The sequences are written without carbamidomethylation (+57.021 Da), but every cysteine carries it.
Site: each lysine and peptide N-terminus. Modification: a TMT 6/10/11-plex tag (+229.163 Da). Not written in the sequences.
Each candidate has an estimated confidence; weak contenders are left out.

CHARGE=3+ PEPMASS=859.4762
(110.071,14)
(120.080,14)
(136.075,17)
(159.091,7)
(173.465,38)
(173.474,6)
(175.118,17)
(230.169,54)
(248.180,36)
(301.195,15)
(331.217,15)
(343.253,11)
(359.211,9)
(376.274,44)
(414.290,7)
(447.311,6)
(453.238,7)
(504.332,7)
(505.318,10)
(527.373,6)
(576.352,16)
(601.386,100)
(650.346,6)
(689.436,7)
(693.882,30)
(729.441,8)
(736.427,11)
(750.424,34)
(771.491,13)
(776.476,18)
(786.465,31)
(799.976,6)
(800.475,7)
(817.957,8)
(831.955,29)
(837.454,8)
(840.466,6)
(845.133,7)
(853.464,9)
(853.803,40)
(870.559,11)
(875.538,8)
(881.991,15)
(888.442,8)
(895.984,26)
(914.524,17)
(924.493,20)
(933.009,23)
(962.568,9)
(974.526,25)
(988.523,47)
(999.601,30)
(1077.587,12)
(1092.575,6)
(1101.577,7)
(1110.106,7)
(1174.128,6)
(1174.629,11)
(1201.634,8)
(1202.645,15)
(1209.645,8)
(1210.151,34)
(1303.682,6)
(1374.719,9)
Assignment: EENFRPLSLALYQGQPQK (99%)
PTMs: only the fixed ones; Monoisotopic mass: 2575.4164 Da; Matched intensity: 55%; Bonds covered: 11 of 17; Protein: Peptidyl-prolyl cis-trans isomerase-like 1 (CTHT_0059490, G0SES0); Protein positions: 387-404
Fragment annotation: 376.274 is y1; 504.332 is y2; 601.386 is y3; 301.195 is y3 2+; 729.441 is y4; 786.465 is y5; 914.524 is y6; 1077.587 is y7; 359.211 is b1; 453.238 is b5 2+; 1202.645 is b8; 693.882 is b10 2+; 750.424 is b11 2+; 831.955 is b12 2+; 895.984 is b13 2+; 924.493 is b14 2+; 988.523 is b15 2+; 888.442 is b5-NH3; 1092.575 is b17-NH3 2+; 331.217 is a1; 853.803 is prec-NH3 3+; 120.080 is F immonium; 136.075 is Y immonium; 230.169 is whole tag

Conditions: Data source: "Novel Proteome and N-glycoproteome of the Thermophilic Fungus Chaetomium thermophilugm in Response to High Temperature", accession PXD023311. Species of origin: Thermochaetoides thermophila. Conditions of this sample: strain: CGMCC 3.17990; material: mycelium; medium: CCM medium; time: 3 days growth; temperature: 30, 50 and 55 °C mixed in one TMT set; fraction: 16. Digestion protease: trypsin. Instrument: Q Exactive Plus, HCD.